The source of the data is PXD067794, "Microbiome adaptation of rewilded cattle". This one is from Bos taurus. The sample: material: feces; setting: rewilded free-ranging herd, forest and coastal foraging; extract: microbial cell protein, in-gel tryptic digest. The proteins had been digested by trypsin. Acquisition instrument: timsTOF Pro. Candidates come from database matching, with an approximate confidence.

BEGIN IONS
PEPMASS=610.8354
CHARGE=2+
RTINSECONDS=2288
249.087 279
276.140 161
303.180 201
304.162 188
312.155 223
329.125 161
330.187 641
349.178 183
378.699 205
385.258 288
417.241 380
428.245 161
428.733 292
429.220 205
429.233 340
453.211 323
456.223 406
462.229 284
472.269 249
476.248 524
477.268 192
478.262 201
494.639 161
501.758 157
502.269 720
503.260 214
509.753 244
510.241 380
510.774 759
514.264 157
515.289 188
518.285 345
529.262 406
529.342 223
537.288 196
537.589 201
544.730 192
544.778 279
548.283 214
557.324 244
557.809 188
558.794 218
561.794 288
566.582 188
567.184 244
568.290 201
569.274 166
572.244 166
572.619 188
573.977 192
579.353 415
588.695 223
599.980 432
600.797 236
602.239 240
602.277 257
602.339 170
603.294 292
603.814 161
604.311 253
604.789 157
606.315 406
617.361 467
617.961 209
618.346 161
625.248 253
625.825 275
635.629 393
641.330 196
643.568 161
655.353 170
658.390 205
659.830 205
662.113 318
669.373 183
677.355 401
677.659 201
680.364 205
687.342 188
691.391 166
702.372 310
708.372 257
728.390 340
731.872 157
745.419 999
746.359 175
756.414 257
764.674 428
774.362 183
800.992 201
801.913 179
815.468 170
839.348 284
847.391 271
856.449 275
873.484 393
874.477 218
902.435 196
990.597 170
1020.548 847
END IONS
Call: VTFQQVTLER (very strong, 99%)
Mods: none; Error: +0.1 ppm; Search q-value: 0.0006; Residues the ladder does not order: V1-T2, E9-R10
What each peak is:
y(6): 745.419
y(8): 1020.548
y(8)++: 510.774
y(8)-NH3++: 502.269
b(3)-H2O: 330.187
b(4): 476.248
y(5): 617.361
y(7): 873.484
y(3): 417.241
y(4): 518.285
y(6)-NH3: 728.390
y(7)-NH3++: 428.733
y(7)-NH3: 856.449
b(5): 604.311
int. FQQV: 503.260
y(2): 304.162
y(7)-H2O++: 428.245